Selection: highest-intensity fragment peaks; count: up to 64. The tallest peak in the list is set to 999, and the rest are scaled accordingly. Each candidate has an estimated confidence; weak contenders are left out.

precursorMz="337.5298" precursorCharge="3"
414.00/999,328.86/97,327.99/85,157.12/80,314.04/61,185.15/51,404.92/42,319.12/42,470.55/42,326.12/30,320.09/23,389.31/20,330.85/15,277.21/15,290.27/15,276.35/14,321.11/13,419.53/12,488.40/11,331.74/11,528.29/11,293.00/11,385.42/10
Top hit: ALGLKEHSR
Reliability: confident
Formula: C43H75N15O13; Theoretical neutral mass: 1009.5669 Da
Ions assigned:
  328.86 y5++
  414.00 y7++
  470.55 y8++
  314.04 y8+++
  185.15 b2
  404.92 y7-H2O++

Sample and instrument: The biological source of the sample is Bacteroides thetaiotaomicron. Sample conditions: strain: 3731. Peptides were produced with trypsin as the protease. Acquired on LTQ Orbitrap Classic. Fragment masses are of low resolution, good to about 0.5 m/z.